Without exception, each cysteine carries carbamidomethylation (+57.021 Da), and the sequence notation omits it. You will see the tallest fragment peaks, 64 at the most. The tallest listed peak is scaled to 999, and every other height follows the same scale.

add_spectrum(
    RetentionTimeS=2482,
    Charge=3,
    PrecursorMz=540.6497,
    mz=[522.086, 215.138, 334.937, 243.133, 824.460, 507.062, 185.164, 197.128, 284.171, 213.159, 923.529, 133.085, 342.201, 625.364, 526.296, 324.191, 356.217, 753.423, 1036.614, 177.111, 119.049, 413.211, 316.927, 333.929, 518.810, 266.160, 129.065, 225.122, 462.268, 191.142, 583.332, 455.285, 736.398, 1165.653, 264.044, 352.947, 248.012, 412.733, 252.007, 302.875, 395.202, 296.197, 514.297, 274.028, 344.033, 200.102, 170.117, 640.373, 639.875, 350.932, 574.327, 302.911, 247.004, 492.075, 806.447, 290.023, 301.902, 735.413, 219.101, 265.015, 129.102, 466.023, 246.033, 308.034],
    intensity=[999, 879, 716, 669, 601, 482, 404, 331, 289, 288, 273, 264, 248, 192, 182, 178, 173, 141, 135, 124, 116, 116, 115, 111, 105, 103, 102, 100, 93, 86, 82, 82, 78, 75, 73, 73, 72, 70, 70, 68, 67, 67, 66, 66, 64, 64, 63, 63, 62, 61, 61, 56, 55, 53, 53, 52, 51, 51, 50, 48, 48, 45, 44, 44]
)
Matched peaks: 215.138 = a2; 243.133 = b2; 824.460 = y7; 185.164 = internal-IV-CO; 284.171 = y2; 213.159 = internal-IV; 923.529 = y8; 342.201 = b3; 625.364 = y5; 526.296 = y4; 324.191 = b3-H2O; 356.217 = internal-LEL; 753.423 = y6; 1036.614 = y9; 413.211 = y3; 518.810 = y9²⁺; 266.160 = y2-H2O; 225.122 = b2-H2O; 462.268 = y8²⁺; 583.332 = y10²⁺; 455.285 = b4; 736.398 = y6-NH3; 1165.653 = y10; 412.733 = y7²⁺; 395.202 = y3-H2O; 200.102 = internal-AQ; 640.373 = y11²⁺+i; 639.875 = y11²⁺; 574.327 = y10-H2O²⁺; 806.447 = y7-H2O; 735.413 = y6-H2O; 129.102 = y1-H2O
Match: EIVLELVAQVLEHK - very high
Chemical formula: C74H126N18O22; Precursor mass error: -1.3 ppm; Cleavages seen: 11 of 13; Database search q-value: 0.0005; Source protein: Calsequestrin-2 (Casq2, O09161); Residues: 74-87; Organism: Mus musculus; Neutral mass: 1618.927 Da; Stretches of unproven order: E1-I2, H13-K14

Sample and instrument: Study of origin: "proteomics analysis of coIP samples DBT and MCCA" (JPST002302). In terms of species, the sample is from Mus musculus. Conditions of this sample: genotype: wild type; treatment: anti-MCCA antibody pull-down. Digested with trypsin. For these measurements the instrument was Q Exactive and fragmentation was done by HCD.